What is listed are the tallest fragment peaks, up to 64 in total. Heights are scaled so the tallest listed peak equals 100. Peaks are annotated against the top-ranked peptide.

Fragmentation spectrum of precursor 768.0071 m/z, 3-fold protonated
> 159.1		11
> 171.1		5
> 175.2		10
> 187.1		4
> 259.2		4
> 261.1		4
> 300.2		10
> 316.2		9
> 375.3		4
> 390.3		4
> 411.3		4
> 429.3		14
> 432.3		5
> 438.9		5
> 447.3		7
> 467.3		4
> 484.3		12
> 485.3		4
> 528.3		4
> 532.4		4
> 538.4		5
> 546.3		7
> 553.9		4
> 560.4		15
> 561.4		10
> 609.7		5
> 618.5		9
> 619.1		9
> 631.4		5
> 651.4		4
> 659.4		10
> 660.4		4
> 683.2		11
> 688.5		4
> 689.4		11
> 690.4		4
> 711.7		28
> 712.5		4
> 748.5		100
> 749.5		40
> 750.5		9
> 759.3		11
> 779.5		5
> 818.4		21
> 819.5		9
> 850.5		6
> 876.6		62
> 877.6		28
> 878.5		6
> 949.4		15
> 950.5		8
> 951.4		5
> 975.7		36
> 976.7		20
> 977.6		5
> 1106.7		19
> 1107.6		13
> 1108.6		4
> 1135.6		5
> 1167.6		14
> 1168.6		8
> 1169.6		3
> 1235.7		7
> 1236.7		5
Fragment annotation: y18(3+) = 711.7; y6 = 818.4; y7 = 949.4; b12 = 1167.6; imm W = 159.1; y5 = 689.4; y4 = 561.4; y1 = 175.2; b3 = 300.2; y6+i = 819.5; y7+i = 950.5; b12+i = 1168.6; b9 = 850.5; y8 = 1135.6; b8 = 779.5; b2 = 171.1; y3 = 432.3; b6 = 651.4; b10-H2O(2+) = 467.3; b8(2+) = 390.3
Peptide matches:
1) LGEVHDGAATTDWMEQEQER (99%)
Modified residues: none
Chemical formula: C95H144N28O37S
Monoisotopic mass: 2300.9968 Da
Mass error: +1.2 ppm
Neutral mass: 2300.999 Da
Stretches of unproven order: L1-G2, V4-D6, G7-A8, T10-D12, Q18-E19

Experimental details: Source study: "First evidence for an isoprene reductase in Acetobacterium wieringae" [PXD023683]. Conditions of this sample: organism: enrichment culture (Acetobacterium wieringae and Comamonas sp.); material: cells; medium: H2/bicarbonate minimal medium; treatment: no isoprene; time: 10 days. Digestion enzyme: trypsin. Recorded with HCD fragmentation (instrument: Orbitrap Fusion Lumos). Fragment tolerance: 0.5 m/z.